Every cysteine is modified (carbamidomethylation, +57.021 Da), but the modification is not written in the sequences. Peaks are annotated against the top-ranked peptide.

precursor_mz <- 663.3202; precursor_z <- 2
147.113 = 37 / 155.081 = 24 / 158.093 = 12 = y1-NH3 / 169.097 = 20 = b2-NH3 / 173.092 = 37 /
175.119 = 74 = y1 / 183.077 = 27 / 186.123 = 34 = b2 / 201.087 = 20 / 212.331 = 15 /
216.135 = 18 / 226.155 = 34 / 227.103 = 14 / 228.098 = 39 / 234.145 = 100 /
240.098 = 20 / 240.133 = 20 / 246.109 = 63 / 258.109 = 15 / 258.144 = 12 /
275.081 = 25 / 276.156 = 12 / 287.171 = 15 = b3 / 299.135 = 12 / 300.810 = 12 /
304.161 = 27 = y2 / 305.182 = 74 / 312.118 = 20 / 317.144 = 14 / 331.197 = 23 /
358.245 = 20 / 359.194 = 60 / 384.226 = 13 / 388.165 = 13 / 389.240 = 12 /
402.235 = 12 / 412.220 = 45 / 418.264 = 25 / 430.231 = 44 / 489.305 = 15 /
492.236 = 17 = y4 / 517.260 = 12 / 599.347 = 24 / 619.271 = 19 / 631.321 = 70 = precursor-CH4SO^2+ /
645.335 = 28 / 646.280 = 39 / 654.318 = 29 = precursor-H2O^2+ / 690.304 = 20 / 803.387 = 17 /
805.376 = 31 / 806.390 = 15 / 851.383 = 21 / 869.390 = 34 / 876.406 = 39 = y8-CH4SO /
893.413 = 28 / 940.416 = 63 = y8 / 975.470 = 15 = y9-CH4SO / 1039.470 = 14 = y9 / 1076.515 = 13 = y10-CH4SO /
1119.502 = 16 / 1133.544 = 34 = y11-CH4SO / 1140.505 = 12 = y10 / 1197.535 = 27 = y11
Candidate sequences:
1) KGTVATEM(+15.99)STER - 99%
Calculated mass: 1324.6293 Da | Mass error: -2.6 ppm | Bond coverage: 7 of 11 | Protein match: Apolipoprotein B-100 (Apob, Q7TMA5) | Location: 183-194 | Order not fixed by the main ion series: A5-M8, S9-T10

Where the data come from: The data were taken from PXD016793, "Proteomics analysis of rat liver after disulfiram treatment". The sample was obtained from Rattus norvegicus. Sample details: strain: Sprague-Dawley; material: liver; treatment: disulfiram; dose: 100 mg/kg body weight; medium: standard diet; time: 12 weeks. The protease here was trypsin. Mass spectrometer: Q Exactive. Fragmentation method: HCD.